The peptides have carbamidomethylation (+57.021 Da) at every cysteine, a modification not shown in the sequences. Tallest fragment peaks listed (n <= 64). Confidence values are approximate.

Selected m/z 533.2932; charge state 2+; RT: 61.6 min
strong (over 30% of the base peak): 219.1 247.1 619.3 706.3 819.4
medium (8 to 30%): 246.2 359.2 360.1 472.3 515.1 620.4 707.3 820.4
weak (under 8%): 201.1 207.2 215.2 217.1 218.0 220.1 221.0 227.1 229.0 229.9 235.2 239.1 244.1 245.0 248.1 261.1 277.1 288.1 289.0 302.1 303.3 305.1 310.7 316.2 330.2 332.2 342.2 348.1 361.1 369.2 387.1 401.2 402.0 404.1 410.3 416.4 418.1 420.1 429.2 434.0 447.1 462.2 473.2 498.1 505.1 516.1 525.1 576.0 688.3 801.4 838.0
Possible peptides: {"DMLSFLLAR": 0.90, "DMLSFLIAR": 0.10}
The I/L forms fit the peaks equally well.
PTMs: none | Chemical formula: C48H80N12O13S | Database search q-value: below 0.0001 | Neutral mass: 1064.572 Da
Fragment ions (top candidate): 219.1 a2 | 246.2 y2 | 247.1 b2 | 332.2 a3 | 359.2 y3 | 360.1 b3 | 361.1 b3+i | 429.2 b4-H2O | 447.1 b4 | 472.3 y4 | 473.2 y4+i | 619.3 y5 | 620.4 y5+i | 706.3 y6 | 801.4 y7-H2O | 819.4 y7

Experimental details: The sample is from Bacillus subtilis subsp. subtilis NCIB 3610 = ATCC 6051 = DSM 10. Sample conditions: strain: NCIB 3610; material: pellicle biofilm cells; time: 28 h. Peptides were generated by digestion with trypsin. Fragmentation type: HCD. Fragments were measured at unit resolution, so match them within 0.5 m/z.